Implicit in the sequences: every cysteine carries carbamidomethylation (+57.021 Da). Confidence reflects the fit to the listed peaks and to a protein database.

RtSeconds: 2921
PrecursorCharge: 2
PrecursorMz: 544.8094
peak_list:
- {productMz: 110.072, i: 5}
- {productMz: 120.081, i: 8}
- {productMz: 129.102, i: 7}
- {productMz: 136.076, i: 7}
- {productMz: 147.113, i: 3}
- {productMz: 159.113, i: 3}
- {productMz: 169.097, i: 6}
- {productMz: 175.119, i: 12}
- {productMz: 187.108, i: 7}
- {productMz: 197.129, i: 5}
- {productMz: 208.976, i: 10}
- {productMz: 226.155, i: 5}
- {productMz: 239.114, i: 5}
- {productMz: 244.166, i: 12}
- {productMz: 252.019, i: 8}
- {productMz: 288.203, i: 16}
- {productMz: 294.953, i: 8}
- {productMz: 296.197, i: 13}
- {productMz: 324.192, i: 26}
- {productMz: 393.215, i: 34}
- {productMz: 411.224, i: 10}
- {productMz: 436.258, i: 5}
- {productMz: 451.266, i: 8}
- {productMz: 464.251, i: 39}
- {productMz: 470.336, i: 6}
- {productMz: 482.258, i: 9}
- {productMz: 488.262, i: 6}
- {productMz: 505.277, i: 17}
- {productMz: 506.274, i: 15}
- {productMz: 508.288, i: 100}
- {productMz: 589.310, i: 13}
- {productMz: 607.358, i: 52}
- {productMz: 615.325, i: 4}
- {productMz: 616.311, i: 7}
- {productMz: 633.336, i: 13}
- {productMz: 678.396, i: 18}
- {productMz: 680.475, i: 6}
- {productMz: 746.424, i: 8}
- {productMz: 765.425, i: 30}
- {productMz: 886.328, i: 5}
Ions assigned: 136.076 (Y immonium), 159.113 (internal VS-CO), 169.097 (internal VS-H2O), 175.119 (y1), 187.108 (internal VS), 197.129 (a2), 288.203 (y2), 296.197 (a3), 324.192 (b3), 393.215 (b4-H2O), 411.224 (b4), 451.266 (y3), 464.251 (b5-H2O), 482.258 (b5), 508.288 (y4), 607.358 (y5), 678.396 (y6), 765.425 (y7)
Likeliest peptide: [-17.0265]-QLVSAVGYLR
Chance of being right: 0.99
Modified residues: cyclisation to pyroglutamate on the N-terminus
Chemical formula: C50H81N13O14
Theoretical neutral mass: 1087.6026 Da
Precursor error: +1.5 ppm
Intensity explained: 69%
Protein's organism: Homo sapiens
Precursor neutral mass: 1087.604 Da

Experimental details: Biological source: Homo sapiens. Protease: trypsin. Note that fragmentation was by HCD.